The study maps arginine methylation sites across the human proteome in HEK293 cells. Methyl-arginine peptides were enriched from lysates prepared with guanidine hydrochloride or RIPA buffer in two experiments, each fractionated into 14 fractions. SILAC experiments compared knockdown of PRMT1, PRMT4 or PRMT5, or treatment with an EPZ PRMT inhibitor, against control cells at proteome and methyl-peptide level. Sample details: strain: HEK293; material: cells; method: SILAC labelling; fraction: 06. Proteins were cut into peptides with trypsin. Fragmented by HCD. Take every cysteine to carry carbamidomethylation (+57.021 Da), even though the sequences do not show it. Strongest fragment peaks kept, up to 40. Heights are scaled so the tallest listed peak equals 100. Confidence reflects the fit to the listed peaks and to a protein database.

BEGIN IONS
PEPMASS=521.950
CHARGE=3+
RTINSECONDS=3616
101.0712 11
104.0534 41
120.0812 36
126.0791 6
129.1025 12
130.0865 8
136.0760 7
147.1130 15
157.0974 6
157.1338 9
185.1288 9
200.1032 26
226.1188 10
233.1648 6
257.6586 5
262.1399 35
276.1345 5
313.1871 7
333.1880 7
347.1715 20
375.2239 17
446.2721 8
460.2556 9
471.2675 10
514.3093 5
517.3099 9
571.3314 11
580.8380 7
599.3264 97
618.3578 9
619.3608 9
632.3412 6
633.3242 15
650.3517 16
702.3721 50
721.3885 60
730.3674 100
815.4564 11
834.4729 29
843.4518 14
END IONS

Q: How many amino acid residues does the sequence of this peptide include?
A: It has 14 residues.

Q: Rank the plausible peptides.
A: SRINAGMLAQFIDK, probability 0.99

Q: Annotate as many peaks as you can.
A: Imm-Q = 101.0712; Imm-M = 104.0534; Imm-F = 120.0812; y1-H2O = 129.1025; y1-NH3 = 130.0865; y1 = 147.1130; int(LA-CO) = 157.1338; int(LA) = 185.1288; int(AQ) = 200.1032; y2 = 262.1399; int(QF) = 276.1345; int(LAQ) = 313.1871; int(AQF) = 347.1715; y3 = 375.2239; int(LAQF) = 460.2556; b4 = 471.2675; a6 = 571.3314; b6 = 599.3264; y5-H2O = 632.3412; y5-NH3 = 633.3242; y5 = 650.3517; a7 = 702.3721; y6 = 721.3885; b7 = 730.3674; a8 = 815.4564; y7 = 834.4729; b8 = 843.4518